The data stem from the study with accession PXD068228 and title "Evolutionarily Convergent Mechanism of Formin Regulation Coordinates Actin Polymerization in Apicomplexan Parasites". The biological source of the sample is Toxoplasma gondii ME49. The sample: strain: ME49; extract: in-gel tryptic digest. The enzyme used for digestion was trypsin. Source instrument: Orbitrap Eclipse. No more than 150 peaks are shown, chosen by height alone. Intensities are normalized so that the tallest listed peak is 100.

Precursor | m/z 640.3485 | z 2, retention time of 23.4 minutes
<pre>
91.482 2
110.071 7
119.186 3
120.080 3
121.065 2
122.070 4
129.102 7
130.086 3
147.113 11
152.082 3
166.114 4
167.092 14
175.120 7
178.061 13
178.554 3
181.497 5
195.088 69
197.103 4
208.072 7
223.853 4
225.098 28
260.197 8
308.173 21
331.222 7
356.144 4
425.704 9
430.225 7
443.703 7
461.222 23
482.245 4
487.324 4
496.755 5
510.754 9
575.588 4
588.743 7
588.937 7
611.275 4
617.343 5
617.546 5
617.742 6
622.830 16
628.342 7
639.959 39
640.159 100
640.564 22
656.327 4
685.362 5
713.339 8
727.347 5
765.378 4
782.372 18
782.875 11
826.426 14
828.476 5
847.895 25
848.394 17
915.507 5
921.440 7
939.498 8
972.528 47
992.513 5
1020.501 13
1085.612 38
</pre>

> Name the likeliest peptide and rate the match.
GHLGSGHFGAVIK
Est. probability: 0.99
Other candidates: n/a

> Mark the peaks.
[(110.07, "Imm-H"), (120.08, "Imm-F"), (129.10, "y1-18"), (130.09, "y1-17"), (147.11, "y1"), (167.09, "a2"), (195.09, "b2"), (260.20, "y2"), (308.17, "b3"), (425.70, "b9^2+"), (461.22, "b10^2+"), (487.32, "y5"), (510.75, "b11^2+"), (828.48, "y8"), (915.51, "y9"), (921.44, "b10"), (972.53, "y10"), (992.51, "a11"), (1020.50, "b11"), (1085.61, "y11")]

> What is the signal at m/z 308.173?
The ion b3 gives the peak at m/z 308.173; it corresponds to the first 3 residues (GHL), charge 1+.

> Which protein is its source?
non-specific serine/threonine protein kinase (ROP16, A0A125YY08), residues 380 to 392.

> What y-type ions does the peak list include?
y1, y2, y5, y8, y9, y10 and y11.